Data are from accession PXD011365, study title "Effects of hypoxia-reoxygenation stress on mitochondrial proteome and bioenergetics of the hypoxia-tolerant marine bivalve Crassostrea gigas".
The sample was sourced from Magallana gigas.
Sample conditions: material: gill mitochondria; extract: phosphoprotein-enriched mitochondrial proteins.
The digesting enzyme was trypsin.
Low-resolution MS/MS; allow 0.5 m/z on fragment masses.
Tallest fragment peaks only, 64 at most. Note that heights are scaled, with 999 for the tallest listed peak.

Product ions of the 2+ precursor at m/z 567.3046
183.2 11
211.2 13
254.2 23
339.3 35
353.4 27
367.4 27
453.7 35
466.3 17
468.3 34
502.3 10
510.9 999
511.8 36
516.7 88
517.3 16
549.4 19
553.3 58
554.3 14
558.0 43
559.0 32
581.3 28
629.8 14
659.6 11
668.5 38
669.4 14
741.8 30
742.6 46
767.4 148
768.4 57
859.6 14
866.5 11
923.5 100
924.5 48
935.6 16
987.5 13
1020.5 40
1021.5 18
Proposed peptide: IPGVVDFMQK - confident
Modifications: none | Chemical formula: C52H84N12O14S | Calculated mass: 1132.5951 Da | Precursor mass error: -0.4 ppm | Explained intensity: 77% | Bonds covered: 6 of 9 | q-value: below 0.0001 | Order taken from the database: G3-V4, F7-Q9
Peak identities:
a2	183.2
b2	211.2
a4	339.3
b4	367.4
b5	466.3
y9(2+)	510.9
y4	553.3
y4+i	554.3
b6	581.3
y5	668.5
y5+i	669.4
y6	767.4
y6+i	768.4
y8	923.5
y8+i	924.5
b9	987.5
y9	1020.5
y9+i	1021.5